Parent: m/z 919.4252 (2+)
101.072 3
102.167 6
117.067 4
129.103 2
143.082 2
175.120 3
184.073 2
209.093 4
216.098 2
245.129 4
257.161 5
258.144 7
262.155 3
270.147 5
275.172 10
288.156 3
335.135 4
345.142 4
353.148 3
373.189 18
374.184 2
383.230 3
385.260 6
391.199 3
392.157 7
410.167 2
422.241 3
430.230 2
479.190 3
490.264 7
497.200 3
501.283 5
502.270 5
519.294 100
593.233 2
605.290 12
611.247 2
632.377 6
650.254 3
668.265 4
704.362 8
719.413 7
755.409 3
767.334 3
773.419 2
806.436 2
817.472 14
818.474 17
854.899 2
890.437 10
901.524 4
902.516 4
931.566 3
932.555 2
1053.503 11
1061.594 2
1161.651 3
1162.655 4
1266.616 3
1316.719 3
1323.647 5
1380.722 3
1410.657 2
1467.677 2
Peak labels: 275.17: y2 +QK | 490.26: y4 +SQ | 605.29: y5 +D | 704.36: y6 +V | 890.44: y7 +W | 1053.50: y8 +Y | 1266.62: y11 +GGV | 1323.65: y12 +G | 1410.66: y13 +S | 1467.68: y14 +G | 854.90: y17^2 +PGS | 129.10: y1-18 | 257.16: y2-18 | 258.14: y2-17 | 209.09: b2-18 | 353.15: b4-18 | 410.17: b5-18 | 497.20: b6-18 | 611.25: b8-18 | 668.27: b9-18 | 767.33: b10-18 | 101.07: immonium Q
Top hit: EPGSGSGGGVYWVDSQQK
Reliability: 99%
PTMs: none | Calculated monoisotopic mass: 1836.8279 Da | Intensity explained: 28% | From protein: Exosome complex component RRP40 (EXOSC3, Q9NQT5) | Observed mass: 1836.836 Da | Residues whose order the peaks leave open: P2-S4, G8-V10, S15-Q16, Q17-K18

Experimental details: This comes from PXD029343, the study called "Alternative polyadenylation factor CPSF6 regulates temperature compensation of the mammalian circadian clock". The sample derives from Homo sapiens. Conditions of this sample: strain: U-2 OS; material: cells. Digestion enzyme: trypsin. Spectra from Q Exactive HF, fragmentation method HCD.